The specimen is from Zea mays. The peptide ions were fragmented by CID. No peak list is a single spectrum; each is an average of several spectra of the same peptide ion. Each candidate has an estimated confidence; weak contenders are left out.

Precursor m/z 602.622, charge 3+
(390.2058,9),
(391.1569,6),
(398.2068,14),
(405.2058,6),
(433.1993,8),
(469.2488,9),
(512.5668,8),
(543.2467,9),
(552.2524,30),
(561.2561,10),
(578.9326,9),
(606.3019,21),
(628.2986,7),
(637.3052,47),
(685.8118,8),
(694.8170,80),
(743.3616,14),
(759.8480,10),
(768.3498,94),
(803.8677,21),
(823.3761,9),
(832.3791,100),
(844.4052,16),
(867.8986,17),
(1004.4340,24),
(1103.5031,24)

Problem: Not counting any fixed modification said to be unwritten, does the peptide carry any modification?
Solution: Yes, namely carbamidomethylation on C10.

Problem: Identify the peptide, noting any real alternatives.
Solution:
#1 AAGAFDAVVC[Carbamidomethyl]THHAHGGK, probability 0.99

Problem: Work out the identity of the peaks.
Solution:
GAFD internal	391.1569
y4	398.2068
FDAV internal	433.1993
y5	469.2488
y10-H2O(2+)	543.2467
y10(2+)	552.2524
y17(3+)	578.9326
y6	606.3019
y12-H2O(2+)	628.2986
y12(2+)	637.3052
y13-H2O(2+)	685.8118
y13(2+)	694.8170
y7	743.3616
y14(2+)	768.3498
y15(2+)	803.8677
y16-H2O(2+)	823.3761
y16(2+)	832.3791
y8	844.4052
y17(2+)	867.8986
y9	1004.4340
y10	1103.5031